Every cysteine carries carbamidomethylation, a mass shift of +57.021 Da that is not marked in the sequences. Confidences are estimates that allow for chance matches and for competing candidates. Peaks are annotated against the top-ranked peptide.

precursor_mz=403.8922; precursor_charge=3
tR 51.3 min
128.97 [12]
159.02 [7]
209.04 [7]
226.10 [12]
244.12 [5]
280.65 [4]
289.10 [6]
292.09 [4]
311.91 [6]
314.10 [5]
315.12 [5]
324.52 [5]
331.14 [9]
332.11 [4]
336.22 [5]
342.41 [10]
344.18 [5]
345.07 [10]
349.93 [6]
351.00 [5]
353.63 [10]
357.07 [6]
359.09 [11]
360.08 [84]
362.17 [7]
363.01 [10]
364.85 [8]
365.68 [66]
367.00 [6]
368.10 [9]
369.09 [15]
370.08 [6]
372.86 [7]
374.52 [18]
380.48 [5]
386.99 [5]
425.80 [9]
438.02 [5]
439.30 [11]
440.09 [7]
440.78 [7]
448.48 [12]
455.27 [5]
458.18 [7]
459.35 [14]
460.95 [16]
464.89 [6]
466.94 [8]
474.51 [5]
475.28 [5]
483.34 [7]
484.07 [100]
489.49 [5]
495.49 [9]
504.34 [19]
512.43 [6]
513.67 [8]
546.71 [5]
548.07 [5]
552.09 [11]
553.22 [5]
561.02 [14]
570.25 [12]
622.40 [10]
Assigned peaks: {"Imm-W": 159.02, "b2-H2O": 226.10, "b2": 244.12, "y3 or b3": 331.14, "y9^3": 365.68, "b9^3": 374.52, "y4": 459.35, "y8^2": 484.07, "b8-H2O^2": 495.49, "b8^2": 504.34, "b9^2": 561.02, "b5-H2O": 570.25, "y5": 622.40}
Peptide matches:
1) DKSAWYKKIA (0.98)
Modified residues: none
Formula: C57H88N14O15
Error: -0.5 ppm
Cleavages seen: 6 of 9
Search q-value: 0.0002
Protein: Protein phosphatase 2C homolog 3 (ptc3, Q09173)
Protein's organism: Schizosaccharomyces pombe
Order taken from the database: S3-W5

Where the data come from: Biological source: Schizosaccharomyces pombe OY26. Experimental condition: strain: oy26; material: whole cell lysate; extract: in-gel digest with AspN. Protease: Asp-N. Peptides were fragmented with CID and the spectra were recorded on LTQ Orbitrap Elite. Expect fragment mass errors of up to 0.5 m/z.